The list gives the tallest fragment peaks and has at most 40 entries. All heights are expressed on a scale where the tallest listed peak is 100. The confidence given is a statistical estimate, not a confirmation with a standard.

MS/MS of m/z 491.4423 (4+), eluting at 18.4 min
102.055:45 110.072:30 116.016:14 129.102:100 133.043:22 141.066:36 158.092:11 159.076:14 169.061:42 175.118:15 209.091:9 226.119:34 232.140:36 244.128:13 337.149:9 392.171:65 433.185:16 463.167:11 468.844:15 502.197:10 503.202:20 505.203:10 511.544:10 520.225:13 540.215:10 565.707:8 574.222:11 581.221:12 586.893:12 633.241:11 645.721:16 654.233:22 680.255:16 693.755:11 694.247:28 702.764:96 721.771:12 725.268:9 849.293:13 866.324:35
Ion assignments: a1 = 102.06, H immonium = 110.07, C(cam) immonium = 133.04, y1-17 = 158.09, a2 = 159.08, b2-18 = 169.06, y1 = 175.12, y2 = 232.14, internal DK = 244.13, y3 = 392.17, y12^3 = 468.84, y8^2 = 502.20, y4-17 = 503.20, y13^3 = 511.54, y4 = 520.23, b10-18^2 = 540.22, y10-17^2 = 565.71, y10^2 = 574.22, b12-18^2 = 633.24, y11-17^2 = 645.72, y11^2 = 654.23, y5 = 680.26, y12-18^2 = 693.76, y12-17^2 = 694.25, y12^2 = 702.76, y7-17 = 849.29, y7 = 866.32
Assignment: EGEDKPC(cam)SGHGEC(cam)QC(cam)GR, probability 0.99
Modifications: carbamidomethylation on C7, carbamidomethylation on C13 and carbamidomethylation on C15; Chemical formula: C73H115N27O31S3; Calculated mass: 1961.7414 Da; Mass error: -0.7 ppm; Explained intensity: 69%; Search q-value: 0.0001; Taxon: Mus musculus; Neutral mass: 1961.740 Da; Stretches of unproven order: E1-D4, S8-G9, G11-E12

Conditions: organism=Mus musculus. Sample details: genotype: wild type; material: intestine; extract: integral membrane fraction (carbonate-extracted); time: adult. For digestion, trypsin was used.